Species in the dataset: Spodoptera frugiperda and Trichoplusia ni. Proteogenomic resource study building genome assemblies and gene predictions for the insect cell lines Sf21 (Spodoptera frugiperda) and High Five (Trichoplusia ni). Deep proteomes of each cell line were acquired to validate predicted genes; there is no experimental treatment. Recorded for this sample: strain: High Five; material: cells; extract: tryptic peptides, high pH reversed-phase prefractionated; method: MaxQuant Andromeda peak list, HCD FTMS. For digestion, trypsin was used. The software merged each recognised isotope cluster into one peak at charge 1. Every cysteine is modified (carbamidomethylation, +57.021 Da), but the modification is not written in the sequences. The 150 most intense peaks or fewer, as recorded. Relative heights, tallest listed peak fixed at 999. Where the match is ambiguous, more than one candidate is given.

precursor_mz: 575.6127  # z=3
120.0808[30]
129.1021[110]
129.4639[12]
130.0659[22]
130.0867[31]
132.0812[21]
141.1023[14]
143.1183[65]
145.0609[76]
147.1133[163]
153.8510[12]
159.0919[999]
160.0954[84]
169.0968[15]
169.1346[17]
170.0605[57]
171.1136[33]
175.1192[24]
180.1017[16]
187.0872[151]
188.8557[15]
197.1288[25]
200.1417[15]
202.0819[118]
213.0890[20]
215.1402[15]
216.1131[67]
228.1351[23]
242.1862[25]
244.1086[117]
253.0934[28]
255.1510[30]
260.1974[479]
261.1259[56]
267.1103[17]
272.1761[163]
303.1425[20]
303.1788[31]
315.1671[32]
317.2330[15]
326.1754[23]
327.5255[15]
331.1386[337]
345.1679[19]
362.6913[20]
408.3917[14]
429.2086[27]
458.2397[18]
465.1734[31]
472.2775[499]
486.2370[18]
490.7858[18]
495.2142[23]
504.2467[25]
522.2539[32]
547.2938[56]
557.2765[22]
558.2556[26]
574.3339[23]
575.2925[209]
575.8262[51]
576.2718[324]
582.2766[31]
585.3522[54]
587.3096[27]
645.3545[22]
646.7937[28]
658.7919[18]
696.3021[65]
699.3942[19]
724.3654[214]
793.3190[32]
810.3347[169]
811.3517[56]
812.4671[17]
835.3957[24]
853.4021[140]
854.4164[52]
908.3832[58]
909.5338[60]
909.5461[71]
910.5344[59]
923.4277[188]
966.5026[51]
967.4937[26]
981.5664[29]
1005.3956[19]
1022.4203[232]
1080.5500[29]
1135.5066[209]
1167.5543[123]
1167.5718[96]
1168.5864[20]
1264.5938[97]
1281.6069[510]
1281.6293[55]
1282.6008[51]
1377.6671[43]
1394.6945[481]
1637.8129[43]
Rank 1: SGWINSNLEHDPDLK (0.99)
Chemical formula: C75H113N21O26
Precursor mass error: -0.2 ppm
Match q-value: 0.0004
Termini: one end was not made by the enzyme
Peak annotations:
W immonium: 159.0919
y11: 1281.6069
y4: 472.2775
y12: 1394.6945
y2: 260.1974
b3: 331.1386
y6: 724.3654
y1: 147.1133
y7: 853.4021
internal NS: 202.0819
internal GW: 244.1086
y1-H2O: 129.1021
y11-NH3: 1264.5938
y10: 1167.5718
W immonium M+1: 160.0954
b2: 145.0609
internal GW-CO: 216.1131
b8-H2O: 854.4164
y11 M+1: 1282.6008
y8: 966.5026
y14: 1637.8129
y12-NH3: 1377.6671
internal INS: 315.1671
internal HDPD: 465.1734
y1-NH3: 130.0867
y9: 1080.5500
internal HD: 253.0934
y5: 587.3096
internal INSN: 429.2086
y2-H2O: 242.1862
y7-H2O: 835.3957
internal IN: 228.1351
internal DP: 213.0890
a3: 303.1425
y6^2: 362.6913
internal EH: 267.1103
internal IN-CO: 200.1417